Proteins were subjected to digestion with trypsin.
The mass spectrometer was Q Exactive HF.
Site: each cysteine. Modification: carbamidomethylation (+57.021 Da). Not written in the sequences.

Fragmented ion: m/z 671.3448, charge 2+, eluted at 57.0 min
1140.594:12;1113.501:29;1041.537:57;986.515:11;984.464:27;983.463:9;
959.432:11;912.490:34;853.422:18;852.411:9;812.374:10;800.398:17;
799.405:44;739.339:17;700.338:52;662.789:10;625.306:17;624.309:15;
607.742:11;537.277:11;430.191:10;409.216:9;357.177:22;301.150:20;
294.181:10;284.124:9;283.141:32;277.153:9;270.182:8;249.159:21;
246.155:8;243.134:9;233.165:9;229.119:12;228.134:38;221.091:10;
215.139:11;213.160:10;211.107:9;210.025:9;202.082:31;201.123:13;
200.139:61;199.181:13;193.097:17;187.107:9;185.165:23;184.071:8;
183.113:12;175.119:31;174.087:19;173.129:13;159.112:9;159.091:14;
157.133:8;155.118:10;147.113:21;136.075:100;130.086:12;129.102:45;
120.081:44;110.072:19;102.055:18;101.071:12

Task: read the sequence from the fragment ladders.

Precursor (2+) at m/z 671.3448: neutral mass 1340.675 Da.

y series, C-terminal residue first, counted from water plus a proton (19.018):
y1 175.119: +156.101 = R
y2 246.155: +71.036 = A
y3 409.216: +163.061 = Y
y4 537.277: +128.061 = Q
y5 700.338: +163.061 = Y
y6 799.405: +99.067 = V
y7 912.490: +113.085 = L/I
y8 1041.537: +129.047 = E
y9 1140.594: +99.057 = V
Spacing between the final y ion and MH+: 201.09 = perhaps N + S (order unknown)

For the b series, read from the N-terminus and start from a proton (1.007):
b2 202.082: +201.075 = perhaps N + S (order unknown)
b3 301.150: +99.068 = V
b4 430.191: +129.041 = E

Reading, N- to C-terminus: [gap 201.075]VELVYQYAR (unresolved stretches are given as masses). L stands for leucine or isoleucine, which have the same mass.

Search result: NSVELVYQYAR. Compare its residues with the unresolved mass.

The gap of 201.075 is NS, calculated 201.075.
Peptide mass: 1340.672 Da (calculated).

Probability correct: 99%
Peaks accounted for:
- 175.119: y1 +R
- 246.155: y2 +A
- 409.216: y3 +Y
- 537.277: y4 +Q
- 700.338: y5 +Y
- 799.405: y6 +V
- 912.490: y7 +L
- 1041.537: y8 +E
- 1140.594: y9 +V
- 202.082: b2 +NS
- 301.150: b3 +V
- 430.191: b4 +E
- 184.071: b2-H2O
- 283.141: b3-H2O
- 284.124: b3-NH3
- 174.087: a2
- 101.071: imm. Q
- 102.055: imm. E
- 136.075: imm. Y